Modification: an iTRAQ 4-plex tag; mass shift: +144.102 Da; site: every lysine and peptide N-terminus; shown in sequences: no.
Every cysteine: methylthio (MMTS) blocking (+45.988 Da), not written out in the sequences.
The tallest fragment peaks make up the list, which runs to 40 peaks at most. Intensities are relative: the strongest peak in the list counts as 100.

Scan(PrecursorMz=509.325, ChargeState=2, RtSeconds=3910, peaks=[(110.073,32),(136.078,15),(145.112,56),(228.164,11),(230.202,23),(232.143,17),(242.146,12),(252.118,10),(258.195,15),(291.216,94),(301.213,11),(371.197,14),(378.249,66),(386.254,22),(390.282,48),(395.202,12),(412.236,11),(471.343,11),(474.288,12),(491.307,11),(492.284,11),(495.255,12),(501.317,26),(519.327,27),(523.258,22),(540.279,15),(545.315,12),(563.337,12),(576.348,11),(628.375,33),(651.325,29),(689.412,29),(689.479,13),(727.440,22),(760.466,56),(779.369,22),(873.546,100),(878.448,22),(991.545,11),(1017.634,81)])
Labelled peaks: 230.202 a1, 258.195 b1, 291.216 y1, 386.254 b3, 390.282 y2, 501.317 y3-H2O, 519.327 y3, 628.375 b5, 727.440 b6, 760.466 y6
Possible sequences:
1. IAGLEVK	95%
Monoisotopic mass: 1016.6474 Da
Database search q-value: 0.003
Taxon: Acidithiobacillus ferrooxidans
Measured neutral mass: 1016.635 Da
Residues the ladder does not order: A2-G3

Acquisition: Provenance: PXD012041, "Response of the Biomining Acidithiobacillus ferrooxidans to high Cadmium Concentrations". Taxon: Acidithiobacillus ferrooxidans ATCC 53993. Conditions of this sample: strain: ATCC 53993; material: cells; itraq mix: control (114), adapted to 100 mM CdSO4 (115), 60 min shock in 75 mM CdSO4 (116). Enzyme used for proteolysis: trypsin. The data come from TripleTOF 5600.